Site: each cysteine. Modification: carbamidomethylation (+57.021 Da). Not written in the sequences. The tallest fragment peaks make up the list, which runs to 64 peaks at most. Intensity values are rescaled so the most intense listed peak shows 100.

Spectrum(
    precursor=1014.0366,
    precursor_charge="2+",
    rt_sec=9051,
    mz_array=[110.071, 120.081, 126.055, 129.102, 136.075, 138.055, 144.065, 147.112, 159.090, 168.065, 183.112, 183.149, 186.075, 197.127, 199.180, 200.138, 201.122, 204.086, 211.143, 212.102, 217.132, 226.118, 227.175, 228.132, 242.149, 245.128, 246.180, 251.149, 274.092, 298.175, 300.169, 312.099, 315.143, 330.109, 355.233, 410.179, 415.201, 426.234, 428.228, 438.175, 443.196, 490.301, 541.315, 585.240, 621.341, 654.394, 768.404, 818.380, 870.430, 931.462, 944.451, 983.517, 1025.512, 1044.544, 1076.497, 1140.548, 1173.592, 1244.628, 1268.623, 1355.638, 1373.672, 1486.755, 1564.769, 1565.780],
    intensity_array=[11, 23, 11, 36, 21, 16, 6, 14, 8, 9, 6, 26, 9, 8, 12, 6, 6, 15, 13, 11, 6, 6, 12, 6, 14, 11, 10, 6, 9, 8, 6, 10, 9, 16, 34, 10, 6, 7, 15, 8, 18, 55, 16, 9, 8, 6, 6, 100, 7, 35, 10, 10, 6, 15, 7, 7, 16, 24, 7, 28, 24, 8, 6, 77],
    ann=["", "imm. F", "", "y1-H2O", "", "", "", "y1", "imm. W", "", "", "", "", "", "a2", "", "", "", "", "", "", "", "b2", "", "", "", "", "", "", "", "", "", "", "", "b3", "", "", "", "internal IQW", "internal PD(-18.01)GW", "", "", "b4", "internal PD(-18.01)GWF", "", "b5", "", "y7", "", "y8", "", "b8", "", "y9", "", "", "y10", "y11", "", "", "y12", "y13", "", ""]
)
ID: IIQWLEAEIIPD(-18.01)GWFSK
Estimated probability: 0.80
Neutral mass: 2026.059 Da

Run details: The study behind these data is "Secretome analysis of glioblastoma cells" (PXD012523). This sample is of Homo sapiens origin. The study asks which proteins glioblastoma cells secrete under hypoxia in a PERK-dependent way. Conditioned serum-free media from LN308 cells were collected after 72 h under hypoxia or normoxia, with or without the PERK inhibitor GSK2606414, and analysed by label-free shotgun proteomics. Proteins were cut into peptides with trypsin. The instrument in this experiment was Q Exactive.